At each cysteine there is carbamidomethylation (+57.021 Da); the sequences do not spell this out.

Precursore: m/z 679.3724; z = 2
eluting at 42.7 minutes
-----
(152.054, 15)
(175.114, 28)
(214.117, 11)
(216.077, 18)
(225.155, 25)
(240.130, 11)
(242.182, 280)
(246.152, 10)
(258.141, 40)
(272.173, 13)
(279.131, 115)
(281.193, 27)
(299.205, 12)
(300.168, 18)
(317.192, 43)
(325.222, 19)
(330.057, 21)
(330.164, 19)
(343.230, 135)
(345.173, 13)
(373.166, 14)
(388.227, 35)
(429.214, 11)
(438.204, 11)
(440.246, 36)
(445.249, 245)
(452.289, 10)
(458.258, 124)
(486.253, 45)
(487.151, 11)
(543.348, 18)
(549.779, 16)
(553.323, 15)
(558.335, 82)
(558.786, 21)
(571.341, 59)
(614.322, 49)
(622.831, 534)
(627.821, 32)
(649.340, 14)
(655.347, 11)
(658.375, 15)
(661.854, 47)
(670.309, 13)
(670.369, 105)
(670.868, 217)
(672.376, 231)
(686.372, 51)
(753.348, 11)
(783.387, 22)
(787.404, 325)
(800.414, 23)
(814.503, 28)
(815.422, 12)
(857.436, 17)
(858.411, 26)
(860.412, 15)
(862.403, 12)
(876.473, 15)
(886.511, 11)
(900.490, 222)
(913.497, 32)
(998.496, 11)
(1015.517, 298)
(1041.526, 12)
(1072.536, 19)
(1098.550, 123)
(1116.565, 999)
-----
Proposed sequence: LKTDLDNLGAAAR
Probability: 0.99
Modifications: none
Elemental formula: C57H100N18O20
Calculated mass: 1356.7361 Da
Share of listed intensity explained: 86%
Cleavages seen: 11 of 12
Protein: Internal virion protein (gp35, A9J7C2)
Organism: Pseudomonas phage
Measured neutral mass: 1356.730 Da
Residues the ladder does not order: A12-R13
Interpreted peaks: y2 (246.15); y3 (317.19); y4 (388.23); y5 (445.25); y6 (558.34); y7 (672.38); y8 (787.40); y9 (900.49); y10 (1015.52); y11 (1116.57); y11 2+ (558.79); y12 2+ (622.83); b2 (242.18); b3 (343.23); b4 (458.26); b5 (571.34); b6 (686.37); b7 (800.41); b8 (913.50); y3-NH3 (300.17); y7-NH3 (655.35); y10-NH3 (998.50); y11-H2O (1098.55); y11-H2O 2+ (549.78); y12-NH3 2+ (614.32); b2-NH3 (225.16); b3-H2O (325.22); b4-H2O (440.25); b7-NH3 (783.39); a5 (543.35); a6 (658.38); prec-H2O 2+ (670.37); prec-NH3 2+ (670.87); internal AAA (214.12); internal TDL (330.16); internal KTD (345.17)

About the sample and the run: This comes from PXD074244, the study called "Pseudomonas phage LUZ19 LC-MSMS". Material from Pseudomonas phage LUZ19 was analysed. Proteomic characterisation of purified virions of the lytic Pseudomonas aeruginosa phage LUZ19, done alongside cryo-electron microscopy of the virion structure and cryo-electron tomography of its attachment to host cells. A single sample was analysed to identify the virion proteins. SDT buffer lysis (SDS, DTT, 95°C), FASP trypsin digestion; nanoLC on Acclaim PepMap C18 (100 min gradient) with Impact II QTOF, CaptiveSpray nanoBooster, data-dependent CID MS/MS. The digesting enzyme was trypsin. The instrument used was impact II.